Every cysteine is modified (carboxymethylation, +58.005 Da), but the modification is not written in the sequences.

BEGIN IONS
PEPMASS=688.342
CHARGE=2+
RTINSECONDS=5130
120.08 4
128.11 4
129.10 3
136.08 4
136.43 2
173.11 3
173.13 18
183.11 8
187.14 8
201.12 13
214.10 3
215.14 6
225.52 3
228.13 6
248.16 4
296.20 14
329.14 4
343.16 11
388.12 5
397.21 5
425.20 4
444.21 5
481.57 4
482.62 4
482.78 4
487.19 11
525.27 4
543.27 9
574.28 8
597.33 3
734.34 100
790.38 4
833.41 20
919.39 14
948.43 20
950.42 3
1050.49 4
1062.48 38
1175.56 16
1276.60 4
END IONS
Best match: VTLNDVPCEVTK
ID confidence: 0.99
Calculated monoisotopic mass: 1374.6701 Da; Cleavages seen: 7 of 11; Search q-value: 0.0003; Residues whose order the peaks leave open: P7-V10, T11-K12
Annotated peaks: 129.10 = y1-18, 173.13 = a2, 183.11 = b2-18, 187.14 = internal TL-28, 201.12 = b2, 215.14 = internal TL, 228.13 = internal LN, 248.16 = y2, 296.20 = b3-18, 329.14 = internal NDV, 343.16 = internal LND, 388.12 = internal PCE, 444.21 = internal TLND, 487.19 = internal VPCE, 525.27 = b5-18, 543.27 = b5, 734.34 = y6, 833.41 = y7, 948.43 = y8, 1062.48 = y9, 1175.56 = y10, 1276.60 = y11

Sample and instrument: The material is from Mus musculus. Digestion was done with trypsin. These spectra were measured on Orbitrap Fusion.